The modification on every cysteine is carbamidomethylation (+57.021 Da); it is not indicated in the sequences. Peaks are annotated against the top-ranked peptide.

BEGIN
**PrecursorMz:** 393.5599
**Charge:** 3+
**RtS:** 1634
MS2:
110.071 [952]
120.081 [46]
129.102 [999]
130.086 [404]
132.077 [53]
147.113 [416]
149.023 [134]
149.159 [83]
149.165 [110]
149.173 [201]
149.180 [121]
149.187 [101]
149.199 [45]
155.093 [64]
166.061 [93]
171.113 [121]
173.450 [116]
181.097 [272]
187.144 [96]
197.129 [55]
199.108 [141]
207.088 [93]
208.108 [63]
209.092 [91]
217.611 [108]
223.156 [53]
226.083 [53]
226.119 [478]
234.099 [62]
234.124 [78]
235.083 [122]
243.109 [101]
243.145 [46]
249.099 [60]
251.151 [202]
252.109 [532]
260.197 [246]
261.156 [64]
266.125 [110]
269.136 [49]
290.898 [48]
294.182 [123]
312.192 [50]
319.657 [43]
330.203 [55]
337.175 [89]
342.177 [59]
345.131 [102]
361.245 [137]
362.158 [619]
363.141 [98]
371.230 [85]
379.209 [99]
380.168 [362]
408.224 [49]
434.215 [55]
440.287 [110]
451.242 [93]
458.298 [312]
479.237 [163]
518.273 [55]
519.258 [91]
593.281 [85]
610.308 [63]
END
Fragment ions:
y1-H2O	129.102
imm(H)	110.071
b3-H2O	362.158
b2	252.109
y1	147.113
y1-NH3	130.086
b3	380.168
y4	458.298
int(PT-H2O)	181.097
y2	260.197
b4	479.237
int(PT)	199.108
y3	361.245
int(PTL-H2O)	294.182
b2-NH3	235.083
int(PT-CO)	171.113
y4-H2O	440.287
int(NQ)	243.109
b3-NH3	363.141
a4	451.242
b5	593.281
b2-H2O	234.099
int(NQV)	342.177
int(PTL)	312.192
int(NK)	243.145
Peptide: HNQVNKPTLK
Confidence: near certain, 99%
PTMs: none | Theoretical neutral mass: 1177.6568 Da | Mass error: +0.9 ppm | Organism: Fusobacterium nucleatum | Neutral mass: 1177.658 Da

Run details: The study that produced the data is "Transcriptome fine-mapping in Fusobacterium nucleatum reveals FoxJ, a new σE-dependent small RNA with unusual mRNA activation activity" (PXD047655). The sample comes from Fusobacterium nucleatum subsp. nucleatum ATCC 23726. Conditions of this sample: strain: ATCC 23726; material: cells; genome: NZ_CP028109.1. The protease used was trypsin. Instrument used: Orbitrap Fusion. Fragmentation used: HCD.